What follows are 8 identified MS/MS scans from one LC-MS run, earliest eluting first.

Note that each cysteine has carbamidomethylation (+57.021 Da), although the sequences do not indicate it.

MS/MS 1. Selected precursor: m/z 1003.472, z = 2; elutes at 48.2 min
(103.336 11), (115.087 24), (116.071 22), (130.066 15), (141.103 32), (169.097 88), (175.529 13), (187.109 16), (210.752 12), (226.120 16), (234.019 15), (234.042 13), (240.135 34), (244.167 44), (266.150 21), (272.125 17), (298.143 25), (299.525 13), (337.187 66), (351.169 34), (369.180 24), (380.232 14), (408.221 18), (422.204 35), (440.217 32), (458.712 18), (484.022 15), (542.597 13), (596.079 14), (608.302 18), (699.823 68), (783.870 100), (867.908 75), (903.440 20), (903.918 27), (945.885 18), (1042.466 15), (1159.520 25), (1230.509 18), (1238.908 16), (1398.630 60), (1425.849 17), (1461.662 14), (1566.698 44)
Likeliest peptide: EAAPAPAPAAADDDEEVAAPK - probable, 90%
Matched intensity: 67%; Stretches of unproven order: E1-A2, P6-A7, P8-A10, A11-A19, P20-K21
Ion assignments: internal AP-CO 141.103, internal AP 169.097, internal AAP 240.135, y2 244.167, internal PAP 266.150, b3 272.125, internal APAP 337.187, b4-H2O 351.169, b4 369.180, b5-H2O 422.204, b5 440.217, b7 608.302, y14^2 699.823, y16^2 783.870, y18^2 867.908, y19^2 903.440, y11 1159.520, y14 1398.630, y16 1566.698

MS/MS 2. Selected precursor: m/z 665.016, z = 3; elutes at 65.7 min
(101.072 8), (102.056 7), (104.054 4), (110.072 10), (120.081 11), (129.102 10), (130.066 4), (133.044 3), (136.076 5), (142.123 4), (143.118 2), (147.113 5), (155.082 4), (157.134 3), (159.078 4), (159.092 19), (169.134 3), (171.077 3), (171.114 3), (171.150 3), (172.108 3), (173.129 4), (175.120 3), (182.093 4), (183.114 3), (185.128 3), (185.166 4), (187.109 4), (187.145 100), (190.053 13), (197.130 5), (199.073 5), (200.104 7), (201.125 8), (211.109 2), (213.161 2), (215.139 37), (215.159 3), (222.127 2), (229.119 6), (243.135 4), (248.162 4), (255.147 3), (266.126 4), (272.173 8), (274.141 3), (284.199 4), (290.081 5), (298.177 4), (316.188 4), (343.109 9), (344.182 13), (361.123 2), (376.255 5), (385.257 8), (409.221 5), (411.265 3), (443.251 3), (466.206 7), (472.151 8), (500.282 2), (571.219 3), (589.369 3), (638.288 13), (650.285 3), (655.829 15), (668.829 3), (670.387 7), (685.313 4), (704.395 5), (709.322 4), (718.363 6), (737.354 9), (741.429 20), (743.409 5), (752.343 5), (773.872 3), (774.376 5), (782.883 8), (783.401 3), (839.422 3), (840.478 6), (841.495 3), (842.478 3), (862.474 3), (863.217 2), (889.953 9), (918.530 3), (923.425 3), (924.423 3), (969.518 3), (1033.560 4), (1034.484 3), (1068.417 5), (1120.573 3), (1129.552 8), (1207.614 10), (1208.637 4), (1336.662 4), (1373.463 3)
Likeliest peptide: TITLEVESSDTIDNVKTK - secure, 99%
Matched intensity: 41%; Stretches of unproven order: T1-I2, T11-I12, N14-V15
Ion assignments: Imm-E 102.056, y1-H2O 129.102, y1 147.113, a2 187.145, b2-H2O 197.130, b2 215.139, y2 248.162, b3-H2O 298.177, b3 316.188, y6-NH3^2 344.182, y3 376.255, b4-H2O 411.265, internal TLEV 443.251, y5 589.369, y12^2 668.829, y6 704.395, y13^2 718.363, y14-H2O^2 773.872, y14-NH3^2 774.376, y14^2 782.883, y15^2 839.422, y16^2 889.953, y8 918.530, y9 1033.560, y10 1120.573, y11 1207.614, y12 1336.662

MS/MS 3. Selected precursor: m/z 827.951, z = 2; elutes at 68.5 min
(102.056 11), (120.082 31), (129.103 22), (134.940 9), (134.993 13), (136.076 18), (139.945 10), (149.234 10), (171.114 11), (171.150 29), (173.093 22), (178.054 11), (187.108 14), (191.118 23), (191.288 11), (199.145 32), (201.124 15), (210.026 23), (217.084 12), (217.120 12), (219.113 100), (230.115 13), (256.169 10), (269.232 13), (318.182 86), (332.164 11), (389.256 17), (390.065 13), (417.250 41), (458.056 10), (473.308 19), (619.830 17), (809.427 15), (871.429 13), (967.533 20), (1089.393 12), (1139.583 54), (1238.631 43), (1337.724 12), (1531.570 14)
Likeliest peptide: AFVVVGDSNGHVGLGVK - probable, 90%
Matched intensity: 60%; Stretches of unproven order: A1-F2, G6-D7, S8-V12, G13-K17
Ion assignments: Imm-F 120.082, y1-H2O 129.103, internal GL 171.114, internal VV-CO 171.150, a2 191.118, internal VV 199.145, b2 219.113, b3 318.182, a4 389.256, b4 417.250, y5 473.308, y13^2 619.830, b9-H2O 871.429, y10 967.533, y12 1139.583, y14 1337.724

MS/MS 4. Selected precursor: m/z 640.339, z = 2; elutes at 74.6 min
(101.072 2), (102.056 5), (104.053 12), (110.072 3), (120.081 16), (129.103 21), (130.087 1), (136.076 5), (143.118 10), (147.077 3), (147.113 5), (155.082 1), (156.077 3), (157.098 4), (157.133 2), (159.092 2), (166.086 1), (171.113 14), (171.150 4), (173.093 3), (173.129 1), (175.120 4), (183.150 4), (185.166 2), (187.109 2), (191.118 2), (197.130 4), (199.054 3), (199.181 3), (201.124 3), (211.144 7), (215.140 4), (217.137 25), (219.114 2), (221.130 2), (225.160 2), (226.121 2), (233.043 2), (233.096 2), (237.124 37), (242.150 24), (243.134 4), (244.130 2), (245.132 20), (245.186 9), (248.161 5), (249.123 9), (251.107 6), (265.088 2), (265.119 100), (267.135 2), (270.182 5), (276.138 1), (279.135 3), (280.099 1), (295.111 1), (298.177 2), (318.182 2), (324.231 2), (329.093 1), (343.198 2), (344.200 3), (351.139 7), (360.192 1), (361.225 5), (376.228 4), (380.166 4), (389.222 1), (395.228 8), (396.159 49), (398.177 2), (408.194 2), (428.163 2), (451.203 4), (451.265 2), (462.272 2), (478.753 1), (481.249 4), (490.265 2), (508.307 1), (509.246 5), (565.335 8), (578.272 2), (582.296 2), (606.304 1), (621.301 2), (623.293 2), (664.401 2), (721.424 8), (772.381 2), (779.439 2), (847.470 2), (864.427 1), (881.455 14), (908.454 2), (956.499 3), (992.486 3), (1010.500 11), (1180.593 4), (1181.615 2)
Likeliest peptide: VGIECGVGIFTK - secure, 99%
Matched intensity: 21%; Protein match: Uncharacterized protein (AXG93_3384s1200, A0A176WHL7); Position in protein: 204-215; Protein's organism: Marchantia polymorpha; Stretches of unproven order: none
Ion assignments: Imm-E 102.056, Imm-F 120.081, a2 129.103, y1-NH3 130.087, y1 147.113, b2 157.098, y2 248.161, b3 270.182, y3 395.228, y4 508.307, y5 565.335, y11-NH3^2 582.296, y6 664.401, y7 721.424, b8 772.381, y8-NH3 864.427, y8 881.455, y9-H2O 992.486, y9 1010.500, y11 1180.593

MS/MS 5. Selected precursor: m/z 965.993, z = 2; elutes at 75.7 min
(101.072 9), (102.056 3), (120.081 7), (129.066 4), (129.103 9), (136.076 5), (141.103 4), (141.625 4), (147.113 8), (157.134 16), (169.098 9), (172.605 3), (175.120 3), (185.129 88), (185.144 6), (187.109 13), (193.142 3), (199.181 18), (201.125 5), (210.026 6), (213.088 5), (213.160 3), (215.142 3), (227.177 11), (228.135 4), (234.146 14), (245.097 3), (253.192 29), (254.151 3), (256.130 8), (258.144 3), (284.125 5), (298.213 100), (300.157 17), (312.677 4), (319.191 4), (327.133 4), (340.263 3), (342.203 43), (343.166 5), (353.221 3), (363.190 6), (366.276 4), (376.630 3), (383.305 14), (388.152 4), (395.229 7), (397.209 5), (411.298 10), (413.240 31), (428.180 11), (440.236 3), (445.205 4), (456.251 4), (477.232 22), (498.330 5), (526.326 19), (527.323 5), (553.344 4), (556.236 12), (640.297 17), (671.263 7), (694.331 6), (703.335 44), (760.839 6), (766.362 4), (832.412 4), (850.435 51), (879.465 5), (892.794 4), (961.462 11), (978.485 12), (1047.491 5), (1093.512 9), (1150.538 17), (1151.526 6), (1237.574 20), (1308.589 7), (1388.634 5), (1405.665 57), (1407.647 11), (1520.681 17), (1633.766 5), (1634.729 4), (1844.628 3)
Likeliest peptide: LAIIDPASGDQPLYNESK - secure, 99%
Matched intensity: 75%; Stretches of unproven order: L1-A2, P6-A7, P12-L13
Ion assignments: Imm-Q 101.072, Imm-E 102.056, y1-H2O 129.103, Imm-Y 136.076, internal PA-CO 141.103, y1 147.113, a2 157.134, internal PA 169.098, b2 185.129, internal II-CO 199.181, internal DP 213.088, internal II 227.177, y2 234.146, internal PAS 256.130, internal DPA 284.125, b3 298.213, internal IID 342.203, y3 363.190, a4 383.305, internal IDPA 397.209, b4 411.298, internal AIID 413.240, internal PASGD 428.180, y4 477.232, a5 498.330, b5 526.326, internal PASGDQ 556.236, y5 640.297, y13-H2O^2 694.331, y13^2 703.335, y7 850.435, y8-NH3 961.462, y8 978.485, y9 1093.512, y10 1150.538, y11 1237.574, y13-NH3 1388.634, y13 1405.665, y14 1520.681, y15 1633.766

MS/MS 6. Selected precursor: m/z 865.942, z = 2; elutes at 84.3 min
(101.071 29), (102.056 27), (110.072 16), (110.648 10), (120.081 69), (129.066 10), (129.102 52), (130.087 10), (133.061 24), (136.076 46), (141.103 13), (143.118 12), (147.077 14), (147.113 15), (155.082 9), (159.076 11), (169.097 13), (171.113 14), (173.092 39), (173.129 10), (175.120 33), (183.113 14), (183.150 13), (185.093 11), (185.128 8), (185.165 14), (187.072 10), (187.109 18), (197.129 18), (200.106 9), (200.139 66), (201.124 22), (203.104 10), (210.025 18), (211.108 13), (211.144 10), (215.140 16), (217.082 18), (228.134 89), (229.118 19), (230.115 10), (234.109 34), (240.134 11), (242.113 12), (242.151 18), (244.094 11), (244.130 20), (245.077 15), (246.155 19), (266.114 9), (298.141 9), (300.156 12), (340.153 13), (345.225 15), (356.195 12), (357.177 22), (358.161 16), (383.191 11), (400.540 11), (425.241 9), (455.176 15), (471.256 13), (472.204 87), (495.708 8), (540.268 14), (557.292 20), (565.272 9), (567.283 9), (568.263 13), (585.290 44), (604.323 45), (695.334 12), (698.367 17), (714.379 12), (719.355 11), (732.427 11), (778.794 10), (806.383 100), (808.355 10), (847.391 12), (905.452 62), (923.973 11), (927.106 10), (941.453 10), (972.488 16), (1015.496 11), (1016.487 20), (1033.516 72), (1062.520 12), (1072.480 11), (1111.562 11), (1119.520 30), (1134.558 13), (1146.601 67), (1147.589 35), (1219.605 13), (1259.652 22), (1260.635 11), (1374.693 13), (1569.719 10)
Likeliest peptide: NLEDIIQVSDGAMVAR - secure, 99%
Matched intensity: 53%; Protein match: Pyruvate kinase (AXG93_3833s1110, A0A176VLF3); Position in protein: 378-393; Protein's organism: Marchantia polymorpha; Stretches of unproven order: N1-L2, G11-M13
Ion assignments: Imm-Q 101.071, Imm-E 102.056, internal GA 129.066, internal VA-CO 143.118, internal VS-H2O 169.097, internal VA 171.113, y1 175.120, internal VS 187.109, a2 200.139, internal DI-CO 201.124, b2-NH3 211.108, internal ED-CO 217.082, b2 228.134, internal DI 229.118, internal IQ 242.151, internal DGA 244.094, internal ED 245.077, y2 246.155, b3-NH3 340.153, y3 345.225, b3 357.177, internal LED 358.161, b4-NH3 455.176, b4 472.204, a5 557.292, b5-H2O 567.283, b5-NH3 568.263, b5 585.290, y6 604.323, b6 698.367, y7 719.355, y8 806.383, y9 905.452, y10-H2O 1015.496, y10-NH3 1016.487, y10 1033.516, y11 1146.601, y13 1374.693

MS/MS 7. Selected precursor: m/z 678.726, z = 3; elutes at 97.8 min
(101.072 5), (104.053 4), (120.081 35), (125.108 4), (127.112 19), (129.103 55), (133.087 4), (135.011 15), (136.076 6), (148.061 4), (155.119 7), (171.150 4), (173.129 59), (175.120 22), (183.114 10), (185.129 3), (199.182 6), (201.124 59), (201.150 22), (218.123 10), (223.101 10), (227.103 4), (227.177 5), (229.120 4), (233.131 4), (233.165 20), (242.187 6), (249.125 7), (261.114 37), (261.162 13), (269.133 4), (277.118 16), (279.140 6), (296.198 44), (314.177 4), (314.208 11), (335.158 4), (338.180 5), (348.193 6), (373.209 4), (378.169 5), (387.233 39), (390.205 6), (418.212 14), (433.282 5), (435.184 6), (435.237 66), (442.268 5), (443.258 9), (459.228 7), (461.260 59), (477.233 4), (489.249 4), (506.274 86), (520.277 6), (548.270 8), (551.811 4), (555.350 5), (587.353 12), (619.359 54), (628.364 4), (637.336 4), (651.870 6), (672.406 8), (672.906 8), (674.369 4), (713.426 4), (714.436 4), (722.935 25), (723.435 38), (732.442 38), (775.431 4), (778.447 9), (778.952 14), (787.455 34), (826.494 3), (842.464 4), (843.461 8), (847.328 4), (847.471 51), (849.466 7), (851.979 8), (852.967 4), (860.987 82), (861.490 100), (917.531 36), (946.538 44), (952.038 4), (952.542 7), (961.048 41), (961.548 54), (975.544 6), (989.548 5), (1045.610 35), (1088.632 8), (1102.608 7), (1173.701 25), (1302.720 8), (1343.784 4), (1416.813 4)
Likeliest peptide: LSIFETGIKVVDLLAPYR - secure, 99%
Matched intensity: 75%; Protein match: ATP synthase subunit beta, chloroplastic (atpB, P06284); Position in protein: 144-161; Protein's organism: Marchantia polymorpha; Stretches of unproven order: G7-I8
Ion assignments: Imm-F 120.081, Imm-Y 136.076, a2 173.129, y1 175.120, b2-H2O 183.114, internal LA 185.129, internal LL-CO 199.182, b2 201.124, y3^2 218.123, internal LL 227.177, internal DL 229.120, internal IF-CO 233.165, internal IK 242.187, internal FE-CO 249.125, internal IF 261.162, internal FE 277.118, b3-H2O 296.198, b3 314.208, y2 338.180, internal SIF 348.193, internal FET 378.169, internal IFE 390.205, y3-NH3 418.212, y3 435.237, internal KVVD 442.268, internal SIFE 477.233, y4-NH3 489.249, y4 506.274, y10^2 587.353, y5 619.359, b12^2 651.870, y12^2 672.406, y12^2+i 672.906, y13^2 722.935, y13^2+i 723.435, y6 732.442, y14-H2O^2 778.447, y14-H2O^2+i 778.952, y14^2 787.455, b8-H2O 843.461, y7 847.471, y15-H2O^2 851.979, y15^2 860.987, y15^2+i 861.490, y16^2 917.531, y8 946.538, y17-H2O^2 952.038, y17-NH3^2 952.542, y17^2 961.048, y17^2+i 961.548, y9 1045.610, b10 1088.632, y10 1173.701, b12 1302.720

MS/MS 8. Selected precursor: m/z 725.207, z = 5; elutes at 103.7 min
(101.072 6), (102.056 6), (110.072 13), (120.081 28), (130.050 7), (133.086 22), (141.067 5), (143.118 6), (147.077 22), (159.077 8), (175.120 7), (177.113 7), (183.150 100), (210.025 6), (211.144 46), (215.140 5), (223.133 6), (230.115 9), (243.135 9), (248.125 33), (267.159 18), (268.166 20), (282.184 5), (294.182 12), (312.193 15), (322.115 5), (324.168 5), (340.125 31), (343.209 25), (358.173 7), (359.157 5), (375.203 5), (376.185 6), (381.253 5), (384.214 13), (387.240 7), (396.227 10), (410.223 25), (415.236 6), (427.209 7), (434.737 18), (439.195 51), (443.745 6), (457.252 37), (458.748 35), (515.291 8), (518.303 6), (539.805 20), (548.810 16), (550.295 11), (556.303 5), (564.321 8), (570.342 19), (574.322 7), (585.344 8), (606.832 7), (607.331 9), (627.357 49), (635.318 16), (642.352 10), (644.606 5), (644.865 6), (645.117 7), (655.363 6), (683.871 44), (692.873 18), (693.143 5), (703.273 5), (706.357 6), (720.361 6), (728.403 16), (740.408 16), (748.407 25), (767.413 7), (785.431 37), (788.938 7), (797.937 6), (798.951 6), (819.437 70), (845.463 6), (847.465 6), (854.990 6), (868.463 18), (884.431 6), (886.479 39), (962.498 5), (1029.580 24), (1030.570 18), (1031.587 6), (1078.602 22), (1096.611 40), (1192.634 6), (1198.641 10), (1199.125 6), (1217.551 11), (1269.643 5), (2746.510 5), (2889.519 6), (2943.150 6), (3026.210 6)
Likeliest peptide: DSHVPVLAPLPIGFAVFMVHLATIPITGTGINPAR - probable, 90%
Matched intensity: 66%; Stretches of unproven order: D1-H3, P5-V6, P11-I24, P25-I26, P33-A34
Ion assignments: Imm-H 110.072, Imm-F 120.081, internal TG-H2O 141.067, internal TG 159.077, y1 175.120, internal PL-CO 183.150, internal PL 211.144, internal TI 215.140, internal PIG 268.166, internal LAP 282.184, internal TIP-H2O 294.182, internal TIP 312.193, b3-H2O 322.115, internal SHV 324.168, b3 340.125, y3 343.209, internal GFAV 375.203, internal PVLA 381.253, y8-H2O^2 384.214, internal INPA 396.227, b8^2 410.223, internal PIGF 415.236, y9-H2O^2 434.737, b4 439.195, y9^2 443.745, y4 457.252, b9^2 458.748, b10^2 515.291, y11-H2O^2 539.805, y11^2 548.810, y5 570.342, internal PIGFAV 585.344, y6 627.357, b6 635.318, y7 728.403, b7 748.407, y8-H2O 767.413, y8 785.431, b8 819.437, y9-H2O 868.463, y9 886.479, b10 1029.580, y11-H2O 1078.602, y11 1096.611

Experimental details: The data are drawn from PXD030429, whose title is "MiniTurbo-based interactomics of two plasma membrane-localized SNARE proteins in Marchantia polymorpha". Sample source (organism): Marchantia polymorpha. The protease here was trypsin. Tandem mass spectra were obtained on Q Exactive by means of HCD fragmentation.